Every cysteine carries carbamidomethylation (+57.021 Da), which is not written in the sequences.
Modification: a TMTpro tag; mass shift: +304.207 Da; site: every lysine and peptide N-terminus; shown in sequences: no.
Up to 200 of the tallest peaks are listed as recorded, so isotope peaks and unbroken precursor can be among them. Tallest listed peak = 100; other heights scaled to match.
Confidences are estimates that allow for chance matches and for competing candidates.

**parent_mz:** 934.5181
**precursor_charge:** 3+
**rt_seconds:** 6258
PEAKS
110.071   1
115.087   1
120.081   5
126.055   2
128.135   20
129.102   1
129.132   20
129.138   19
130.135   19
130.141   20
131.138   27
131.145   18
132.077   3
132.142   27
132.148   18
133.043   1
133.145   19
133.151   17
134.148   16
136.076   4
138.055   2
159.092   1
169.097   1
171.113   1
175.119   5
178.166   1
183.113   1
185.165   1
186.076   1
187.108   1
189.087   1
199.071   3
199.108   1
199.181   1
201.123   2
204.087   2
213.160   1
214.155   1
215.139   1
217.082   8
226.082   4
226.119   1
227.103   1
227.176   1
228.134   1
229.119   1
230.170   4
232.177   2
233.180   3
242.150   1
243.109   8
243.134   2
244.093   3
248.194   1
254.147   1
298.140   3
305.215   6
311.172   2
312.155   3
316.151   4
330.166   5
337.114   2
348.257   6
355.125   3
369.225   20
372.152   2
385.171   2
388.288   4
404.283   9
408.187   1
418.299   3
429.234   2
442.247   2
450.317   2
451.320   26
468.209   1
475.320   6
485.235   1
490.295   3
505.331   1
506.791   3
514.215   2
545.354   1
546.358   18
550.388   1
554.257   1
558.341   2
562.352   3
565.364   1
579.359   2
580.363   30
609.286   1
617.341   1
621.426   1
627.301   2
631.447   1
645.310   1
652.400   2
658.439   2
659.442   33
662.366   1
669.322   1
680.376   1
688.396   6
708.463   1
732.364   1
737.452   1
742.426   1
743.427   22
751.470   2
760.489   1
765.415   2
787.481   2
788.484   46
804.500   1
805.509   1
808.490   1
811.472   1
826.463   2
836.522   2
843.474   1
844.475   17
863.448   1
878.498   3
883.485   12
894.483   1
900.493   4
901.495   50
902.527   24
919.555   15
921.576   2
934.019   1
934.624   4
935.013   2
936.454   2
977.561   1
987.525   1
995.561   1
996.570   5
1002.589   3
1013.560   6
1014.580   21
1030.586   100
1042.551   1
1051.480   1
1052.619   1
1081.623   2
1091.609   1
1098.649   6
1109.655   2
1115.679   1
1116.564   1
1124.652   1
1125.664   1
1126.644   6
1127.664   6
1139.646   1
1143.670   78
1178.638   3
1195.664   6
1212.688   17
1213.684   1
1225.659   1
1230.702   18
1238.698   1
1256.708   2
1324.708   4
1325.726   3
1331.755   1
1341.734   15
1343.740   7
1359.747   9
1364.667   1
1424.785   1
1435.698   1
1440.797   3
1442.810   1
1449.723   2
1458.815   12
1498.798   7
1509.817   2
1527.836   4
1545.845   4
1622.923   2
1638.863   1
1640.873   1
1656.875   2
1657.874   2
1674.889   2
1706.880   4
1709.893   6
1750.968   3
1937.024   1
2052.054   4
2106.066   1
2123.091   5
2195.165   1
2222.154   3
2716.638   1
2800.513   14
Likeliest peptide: VAALENQISEVSELLGTYEK (99%)
Mods: only the fixed ones; Elemental formula: C112[13C]14H207N25[15N]4O41; Calculated mass: 2800.5355 Da; Share of listed intensity explained: 78%; Cleavages seen: 19 of 19; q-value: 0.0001; Species: Rattus norvegicus; Residues whose order the peaks leave open: none
Fragment ions:
  1030.59 b7
  1143.67 b8
  901.50 y5
  788.48 b5
  659.44 b4
  580.36 y2
  132.14 reporter
  131.14 reporter
  451.32 y1
  902.53 b6
  743.43 y3
  1014.58 y6
  129.13 reporter
  130.14 reporter
  128.14 reporter
  129.14 reporter
  130.14 reporter
  133.15 reporter
  546.36 b3
  132.15 reporter
  1230.70 b9
  131.15 reporter
  1212.69 b9-H2O
  844.48 y4
  133.15 reporter
  134.15 reporter
  1341.73 b10-H2O
  883.49 y5-H2O
  1458.82 b11
  1359.75 b10
  404.28 b1
  243.11 int. NQ
  217.08 int. SE
  1343.74 y9
  1127.66 y7
  305.22 cleaved tag
  475.32 b2
  1013.56 b7-NH3
  1126.64 b8-NH3
  996.57 y6-H2O
  330.17 int. ISE
  1527.84 b12-H2O
  1545.85 b12
  316.15 int. SEV
  136.08 Imm-Y
  226.08 int. EN-H2O
  244.09 int. EN
  298.14 int. SEV-H2O
  312.16 int. ISE-H2O
  1002.59 a7
  199.07 int. SE-H2O
  1440.80 b11-H2O
  562.35 y2-H2O
  372.15 int. ENQ
  243.13 int. LE
  1109.66 y7-H2O
  1256.71 y8
  1656.88 b13-H2O
  201.12 int. IS
  442.25 y5-H2O^2
  1657.87 b13-H2O 13C
  1674.89 b13
  429.23 int. ISEV
  826.46 y4-H2O
  1115.68 a8
  215.14 int. LE-CO
  187.11 int. VS
  183.11 int. IS-H2O
  189.09 int. SE-CO
  485.24 int. LENQ
  1640.87 y12-H2O
  1442.81 y10
  169.10 int. VS-H2O
  1238.70 y8-H2O
  199.18 int. LL-CO
  242.15 int. QI
  229.12 int. EV
  760.49 a5
  631.45 a4
  227.18 int. LL
  1331.76 a10
  171.11 int. LG
  1424.79 y10-H2O
  214.16 int. QI-CO
  1213.68 b9-H2O 13C

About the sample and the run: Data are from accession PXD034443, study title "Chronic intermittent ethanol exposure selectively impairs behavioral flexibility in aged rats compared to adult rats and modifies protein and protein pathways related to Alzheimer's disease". Organism: Rattus norvegicus. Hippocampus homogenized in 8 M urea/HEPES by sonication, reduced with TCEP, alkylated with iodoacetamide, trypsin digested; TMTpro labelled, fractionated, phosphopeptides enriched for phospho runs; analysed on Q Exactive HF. Sample conditions: material: hippocampus; time: aged (70 weeks old at start); tmt mix: ethanol gavage and water gavage rats; fraction: 3. Peptides were generated by digestion with trypsin. Acquisition instrument: Q Exactive HF.